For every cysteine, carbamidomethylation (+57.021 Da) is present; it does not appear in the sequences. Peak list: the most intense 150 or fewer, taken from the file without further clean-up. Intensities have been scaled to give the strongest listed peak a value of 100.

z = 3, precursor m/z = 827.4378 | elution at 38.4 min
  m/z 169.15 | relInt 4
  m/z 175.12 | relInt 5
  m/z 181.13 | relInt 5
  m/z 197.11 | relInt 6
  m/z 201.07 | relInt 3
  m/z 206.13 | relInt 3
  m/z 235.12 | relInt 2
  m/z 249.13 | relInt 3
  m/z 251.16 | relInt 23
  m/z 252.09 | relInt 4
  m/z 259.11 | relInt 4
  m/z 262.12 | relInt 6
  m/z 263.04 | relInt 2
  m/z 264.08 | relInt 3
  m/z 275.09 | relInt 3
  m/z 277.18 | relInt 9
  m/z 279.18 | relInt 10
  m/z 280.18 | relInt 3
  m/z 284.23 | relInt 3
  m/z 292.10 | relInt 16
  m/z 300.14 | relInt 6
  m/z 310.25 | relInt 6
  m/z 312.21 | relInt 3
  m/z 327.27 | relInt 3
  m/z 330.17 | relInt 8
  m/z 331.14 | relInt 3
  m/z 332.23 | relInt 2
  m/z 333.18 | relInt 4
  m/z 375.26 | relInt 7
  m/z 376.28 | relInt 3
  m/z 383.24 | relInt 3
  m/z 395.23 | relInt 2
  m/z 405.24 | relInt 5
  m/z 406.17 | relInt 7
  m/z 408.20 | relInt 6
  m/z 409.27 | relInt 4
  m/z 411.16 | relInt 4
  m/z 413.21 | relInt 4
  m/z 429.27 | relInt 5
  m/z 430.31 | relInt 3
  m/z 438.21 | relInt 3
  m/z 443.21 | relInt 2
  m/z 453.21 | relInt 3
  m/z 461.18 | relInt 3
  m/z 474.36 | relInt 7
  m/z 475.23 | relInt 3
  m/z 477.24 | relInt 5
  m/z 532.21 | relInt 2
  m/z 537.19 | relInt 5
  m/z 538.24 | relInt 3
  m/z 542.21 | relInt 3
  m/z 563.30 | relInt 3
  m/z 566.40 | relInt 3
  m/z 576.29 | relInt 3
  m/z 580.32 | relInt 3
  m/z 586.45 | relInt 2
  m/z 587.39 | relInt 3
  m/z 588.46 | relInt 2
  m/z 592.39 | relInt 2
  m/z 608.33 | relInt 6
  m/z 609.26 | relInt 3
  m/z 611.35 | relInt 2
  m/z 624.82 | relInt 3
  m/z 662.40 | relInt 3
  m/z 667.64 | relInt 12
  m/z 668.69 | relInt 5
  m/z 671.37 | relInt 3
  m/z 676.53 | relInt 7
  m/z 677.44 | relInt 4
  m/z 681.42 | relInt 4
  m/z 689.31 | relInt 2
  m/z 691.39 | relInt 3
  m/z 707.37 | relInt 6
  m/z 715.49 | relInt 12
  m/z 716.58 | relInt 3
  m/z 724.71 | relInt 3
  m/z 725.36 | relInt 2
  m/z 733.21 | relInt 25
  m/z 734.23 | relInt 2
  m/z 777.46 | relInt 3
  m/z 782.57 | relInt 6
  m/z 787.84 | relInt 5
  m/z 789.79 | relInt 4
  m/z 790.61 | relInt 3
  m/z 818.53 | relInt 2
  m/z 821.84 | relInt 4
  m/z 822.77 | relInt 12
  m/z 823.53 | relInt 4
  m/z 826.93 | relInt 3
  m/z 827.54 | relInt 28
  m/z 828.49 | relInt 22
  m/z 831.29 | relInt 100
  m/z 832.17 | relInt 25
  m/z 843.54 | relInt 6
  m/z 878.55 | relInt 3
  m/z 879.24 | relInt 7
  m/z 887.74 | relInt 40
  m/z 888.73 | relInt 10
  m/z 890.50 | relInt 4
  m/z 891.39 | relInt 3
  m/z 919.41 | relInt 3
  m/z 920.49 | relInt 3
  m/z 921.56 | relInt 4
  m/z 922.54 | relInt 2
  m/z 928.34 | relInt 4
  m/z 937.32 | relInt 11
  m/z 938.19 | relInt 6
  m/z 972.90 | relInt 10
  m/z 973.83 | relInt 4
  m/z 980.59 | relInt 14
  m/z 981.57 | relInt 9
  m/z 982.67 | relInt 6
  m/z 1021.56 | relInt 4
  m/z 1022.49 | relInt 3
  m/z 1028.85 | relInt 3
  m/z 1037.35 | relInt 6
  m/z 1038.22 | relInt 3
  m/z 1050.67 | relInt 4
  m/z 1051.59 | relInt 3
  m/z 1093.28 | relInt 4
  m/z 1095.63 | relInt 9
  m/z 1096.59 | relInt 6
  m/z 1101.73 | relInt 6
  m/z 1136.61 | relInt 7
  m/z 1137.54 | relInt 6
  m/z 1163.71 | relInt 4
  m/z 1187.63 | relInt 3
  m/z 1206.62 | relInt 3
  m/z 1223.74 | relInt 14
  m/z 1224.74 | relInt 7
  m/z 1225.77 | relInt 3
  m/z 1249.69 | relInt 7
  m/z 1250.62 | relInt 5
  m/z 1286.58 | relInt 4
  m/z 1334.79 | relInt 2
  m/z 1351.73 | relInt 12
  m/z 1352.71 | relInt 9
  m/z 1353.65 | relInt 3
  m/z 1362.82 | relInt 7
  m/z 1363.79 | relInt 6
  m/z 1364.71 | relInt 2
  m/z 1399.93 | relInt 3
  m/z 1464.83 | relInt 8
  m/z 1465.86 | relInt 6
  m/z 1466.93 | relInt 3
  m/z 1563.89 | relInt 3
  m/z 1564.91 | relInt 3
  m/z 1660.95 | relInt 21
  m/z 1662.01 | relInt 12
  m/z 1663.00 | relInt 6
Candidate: MFEEAVLPVLQQDHQQLVISR
Probability correct: 99%
Formula: C110H178N30O33S; Theoretical neutral mass: 2479.2893 Da; Precursor mass error: +0.9 ppm; Explained intensity: 45%; Bond coverage: 18 of 20; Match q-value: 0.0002; Measured neutral mass: 2479.292 Da
Peak identities:
* 175.12 = y1
* 375.26 = y3
* 474.36 = y4
* 587.39 = y5
* 715.49 = y6
* 843.54 = y7
* 980.59 = y8
* 1095.63 = y9
* 1223.74 = y10
* 1351.73 = y11
* 1464.83 = y12
* 733.21 = y12(2+)
* 1563.89 = y13
* 1660.95 = y14
* 831.29 = y14(2+)
* 887.74 = y15(2+)
* 937.32 = y16(2+)
* 972.90 = y17(2+)
* 279.18 = b2
* 408.20 = b3
* 537.19 = b4
* 608.33 = b5
* 707.37 = b6
* 667.64 = y11-H2O(2+)
* 689.31 = b6-H2O
* 251.16 = a2
* 716.58 = y6 iso1
* 981.57 = y8 iso1
* 1096.59 = y9 iso1
* 1224.74 = y10 iso1
* 1352.71 = y11 iso1
* 1465.86 = y12 iso1
* 1564.91 = y13 iso1
* 1662.01 = y14 iso1

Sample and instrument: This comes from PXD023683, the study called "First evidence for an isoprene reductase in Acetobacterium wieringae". Protease for the digest: trypsin. Run on Orbitrap Fusion Lumos, fragmented with HCD. The fragment scans are low resolution (about ±0.5 m/z).